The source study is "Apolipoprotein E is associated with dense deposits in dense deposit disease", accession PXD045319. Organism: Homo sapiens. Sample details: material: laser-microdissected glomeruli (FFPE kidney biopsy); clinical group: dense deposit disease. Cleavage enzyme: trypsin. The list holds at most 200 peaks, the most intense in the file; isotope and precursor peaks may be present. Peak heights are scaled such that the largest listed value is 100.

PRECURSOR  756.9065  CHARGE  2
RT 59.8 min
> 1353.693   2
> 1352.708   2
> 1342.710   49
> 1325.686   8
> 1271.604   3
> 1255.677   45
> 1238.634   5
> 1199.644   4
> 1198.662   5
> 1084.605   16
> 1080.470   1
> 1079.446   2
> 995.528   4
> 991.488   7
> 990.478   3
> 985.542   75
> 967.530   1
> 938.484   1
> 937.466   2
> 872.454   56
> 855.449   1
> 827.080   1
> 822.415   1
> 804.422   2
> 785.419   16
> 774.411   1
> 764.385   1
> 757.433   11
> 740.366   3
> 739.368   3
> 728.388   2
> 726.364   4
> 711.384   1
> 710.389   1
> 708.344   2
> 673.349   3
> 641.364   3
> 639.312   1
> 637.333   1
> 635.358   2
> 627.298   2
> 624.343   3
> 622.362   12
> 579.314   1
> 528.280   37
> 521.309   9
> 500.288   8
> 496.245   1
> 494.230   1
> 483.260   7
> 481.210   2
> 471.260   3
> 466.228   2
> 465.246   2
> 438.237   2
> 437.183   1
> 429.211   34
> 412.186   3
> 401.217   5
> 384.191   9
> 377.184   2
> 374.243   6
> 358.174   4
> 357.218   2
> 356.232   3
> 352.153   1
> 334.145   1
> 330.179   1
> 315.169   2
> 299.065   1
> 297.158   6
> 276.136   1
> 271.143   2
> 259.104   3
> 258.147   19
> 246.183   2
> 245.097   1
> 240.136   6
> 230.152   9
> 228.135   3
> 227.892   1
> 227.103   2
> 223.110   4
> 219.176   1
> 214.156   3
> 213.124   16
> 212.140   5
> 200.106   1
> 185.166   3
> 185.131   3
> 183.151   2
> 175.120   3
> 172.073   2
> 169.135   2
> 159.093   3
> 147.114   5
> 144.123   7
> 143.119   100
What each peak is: 147.114 is y(1) +K | 246.183 is y(2) +V | 374.243 is y(3) +Q | 521.309 is y(4) +F | 622.362 is y(5) +T | 785.419 is y(6) +Y | 872.454 is y(7) +S | 985.542 is y(8) +L | 1084.605 is y(9) +V | 1198.662 is y(10) +N | 1255.677 is y(11) +G | 1342.710 is y(12) +S | 258.147 is b(2) +[Carbamidomethyl]-LS | 315.169 is b(3) +G | 429.211 is b(4) +N | 528.280 is b(5) +V | 641.364 is b(6) +L | 728.388 is b(7) +S | 356.232 is y(3)-H2O | 357.218 is y(3)-NH3 | 967.530 is y(8)-H2O | 1238.634 is y(11)-NH3 | 1325.686 is y(12)-NH3 | 240.136 is b(2)-H2O | 297.158 is b(3)-H2O | 412.186 is b(4)-NH3 | 624.343 is b(6)-NH3 | 710.389 is b(7)-H2O | 143.119 is a(1) | 230.152 is a(2) | 401.217 is a(4) | 500.288 is a(5) | 172.073 is int(GN) | 228.135 is int(QV) | 259.104 is int(SGN) | 271.143 is int(GNV) | 276.136 is int(FQ) | 334.145 is int(SYT-H2O) | 352.153 is int(SYT) | 358.174 is int(SGNV) | 377.184 is int(TFQ) | 144.123 is a(1) isotope
Best match: [Carbamidomethyl]-LSGNVLSYTFQVK
Posterior probability: 70%